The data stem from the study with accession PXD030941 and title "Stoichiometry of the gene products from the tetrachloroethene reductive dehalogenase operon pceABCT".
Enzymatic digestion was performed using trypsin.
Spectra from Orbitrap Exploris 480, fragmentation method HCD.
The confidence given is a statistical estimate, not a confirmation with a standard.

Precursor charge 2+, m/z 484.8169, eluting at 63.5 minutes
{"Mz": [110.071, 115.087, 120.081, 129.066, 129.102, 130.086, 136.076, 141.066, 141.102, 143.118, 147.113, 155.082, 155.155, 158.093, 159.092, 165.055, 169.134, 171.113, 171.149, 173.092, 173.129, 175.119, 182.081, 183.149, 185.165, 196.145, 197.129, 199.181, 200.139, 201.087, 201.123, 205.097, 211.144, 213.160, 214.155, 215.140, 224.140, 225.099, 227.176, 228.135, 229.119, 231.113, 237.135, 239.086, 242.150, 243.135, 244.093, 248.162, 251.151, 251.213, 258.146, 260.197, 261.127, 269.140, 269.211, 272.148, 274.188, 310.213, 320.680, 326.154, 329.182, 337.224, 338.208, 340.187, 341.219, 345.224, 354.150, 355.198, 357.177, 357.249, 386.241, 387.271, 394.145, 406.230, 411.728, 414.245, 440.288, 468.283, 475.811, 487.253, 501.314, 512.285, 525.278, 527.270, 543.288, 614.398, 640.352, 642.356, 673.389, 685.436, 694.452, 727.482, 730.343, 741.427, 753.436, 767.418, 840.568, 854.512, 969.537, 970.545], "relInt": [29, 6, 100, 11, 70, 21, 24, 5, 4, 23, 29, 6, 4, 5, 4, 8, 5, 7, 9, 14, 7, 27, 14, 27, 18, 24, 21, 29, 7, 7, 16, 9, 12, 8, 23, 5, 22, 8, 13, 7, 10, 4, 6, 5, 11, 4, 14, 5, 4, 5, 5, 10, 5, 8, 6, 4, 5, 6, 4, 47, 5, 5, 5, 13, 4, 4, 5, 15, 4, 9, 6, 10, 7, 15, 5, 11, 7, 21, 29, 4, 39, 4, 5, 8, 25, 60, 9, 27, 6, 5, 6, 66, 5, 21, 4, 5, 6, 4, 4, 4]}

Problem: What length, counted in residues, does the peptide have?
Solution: Length: 8 residues.

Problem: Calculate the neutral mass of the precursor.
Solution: Neutral mass: 967.619 Da; formula: (m/z − 1.00728) × 2.

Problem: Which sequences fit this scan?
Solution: QLILNLVR, probability 99%

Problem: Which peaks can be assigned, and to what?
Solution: 158.093 is y1-NH3; 175.119 is y1; 214.155 is a2; 224.140 is b2-H2O; 242.150 is b2; 274.188 is y2; 337.224 is b3-H2O; 338.208 is b3-NH3; 341.219 is internal ILN; 387.271 is y3; 440.288 is internal LNLV; 475.811 is precursor-H2O^2; 501.314 is y4; 614.398 is y5; 727.482 is y6; 840.568 is y7

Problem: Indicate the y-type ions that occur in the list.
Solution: y1, y2, y3, y4, y5, y6 and y7.

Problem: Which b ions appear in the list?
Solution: b2.

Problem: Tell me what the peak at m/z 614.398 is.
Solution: That peak, m/z 614.398, is y5: the last 5 residues (LNLVR), charge 1+.